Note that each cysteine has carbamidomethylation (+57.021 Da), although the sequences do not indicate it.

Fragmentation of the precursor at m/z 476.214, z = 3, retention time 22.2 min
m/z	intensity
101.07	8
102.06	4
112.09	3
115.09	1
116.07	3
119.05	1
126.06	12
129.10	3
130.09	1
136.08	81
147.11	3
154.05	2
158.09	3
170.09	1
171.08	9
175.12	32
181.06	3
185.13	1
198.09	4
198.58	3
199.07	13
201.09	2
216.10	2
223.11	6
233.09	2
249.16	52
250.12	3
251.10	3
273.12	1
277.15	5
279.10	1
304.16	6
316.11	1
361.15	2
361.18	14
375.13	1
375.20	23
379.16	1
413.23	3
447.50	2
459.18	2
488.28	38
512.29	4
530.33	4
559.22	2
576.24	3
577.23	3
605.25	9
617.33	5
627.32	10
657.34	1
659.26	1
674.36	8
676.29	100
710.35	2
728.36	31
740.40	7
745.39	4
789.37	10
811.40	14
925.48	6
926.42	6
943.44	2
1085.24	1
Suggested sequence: (-17.03)-QSFYDEWLNNK (almost certain)
Calculated monoisotopic mass: 1425.6201 Da; Residues the ladder does not order: Q1-S2, F3-E6
Fragment annotation:
| m/z | ion |
|---|---|
| 101.07 | imm. Q |
| 102.06 | imm. E |
| 129.10 | y(1)-H2O |
| 130.09 | y(1)-NH3 |
| 136.08 | imm. Y |
| 147.11 | y(1) |
| 171.08 | a(2) |
| 181.06 | b(2)-H2O |
| 199.07 | b(2) |
| 375.20 | y(3) |
| 488.28 | y(4) |
| 657.34 | y(5)-NH3 |
| 674.36 | y(5) |
Apparently also in the isolation window: YIAEDADR (2+, m/z 476.72): y(1) 175.12, b(2) 277.15, y(3) 361.18, y(5) 605.25, y(6) 676.29, y(7) 789.37

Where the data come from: organism=Schistosoma mansoni. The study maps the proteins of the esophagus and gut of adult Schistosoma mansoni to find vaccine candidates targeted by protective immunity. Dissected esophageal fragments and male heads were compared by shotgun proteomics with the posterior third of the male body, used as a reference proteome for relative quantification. The sample: material: esophageal fragment; time: adult, 45 days after mouse infection. Peptides were generated by digestion with trypsin.